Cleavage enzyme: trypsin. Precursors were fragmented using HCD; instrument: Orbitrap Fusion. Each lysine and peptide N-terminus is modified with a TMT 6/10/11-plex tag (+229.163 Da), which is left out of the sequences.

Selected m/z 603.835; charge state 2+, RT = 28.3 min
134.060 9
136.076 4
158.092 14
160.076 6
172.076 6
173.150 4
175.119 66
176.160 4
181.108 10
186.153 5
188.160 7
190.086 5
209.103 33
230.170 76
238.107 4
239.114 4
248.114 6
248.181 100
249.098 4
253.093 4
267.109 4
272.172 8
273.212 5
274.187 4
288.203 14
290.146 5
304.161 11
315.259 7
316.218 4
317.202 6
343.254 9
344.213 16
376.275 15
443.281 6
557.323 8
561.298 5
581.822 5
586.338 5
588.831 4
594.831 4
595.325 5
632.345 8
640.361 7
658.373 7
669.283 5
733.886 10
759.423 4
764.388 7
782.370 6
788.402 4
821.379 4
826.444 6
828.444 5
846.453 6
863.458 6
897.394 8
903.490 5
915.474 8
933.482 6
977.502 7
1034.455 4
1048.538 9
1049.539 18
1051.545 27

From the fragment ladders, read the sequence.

The precursor sits at m/z 603.835 with charge 2+, so the neutral mass is 1205.655 Da.

Beginning at water plus a proton (19.018), read the y ions from the C-terminus:
y1 175.119: +156.101 = R
y2 274.187: +99.068 = V
y(n) 764.388: +490.201 = a gap, left open
y(n) 863.458: +99.070 = V
From the final y ion to the whole peptide (MH+): 343.20 = N with the terminal +229.16

b series | from N-terminus | start H+ (1.007):
b1 344.213: +343.206 = N with the terminal +229.16
b2 443.281: +99.068 = V
b3 557.323: +114.042 = N
b4 658.373: +101.050 = T
b5 759.423: +101.050 = T
b6 846.453: +87.030 = S
b7 933.482: +87.029 = S
Delta (MH+ - H2O - last b): 255.17 = tentatively R + V, order unknown

Result: NVNTTSSVR, 1205.657 Da (calculated).

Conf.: 99%
Assignments: 175.12: y1 | 274.19: y2 | 764.39: y7 | 863.46: y8 | 344.21: b1 | 443.28: b2 | 557.32: b3 | 658.37: b4 | 759.42: b5 | 846.45: b6 | 933.48: b7 | 158.09: y1-NH3 | 640.36: b4-H2O | 828.44: b6-H2O | 915.47: b7-H2O | 316.22: a1 | 594.83: p-H2O(2+) | 595.33: p-NH3(2+) | 230.17: tag ion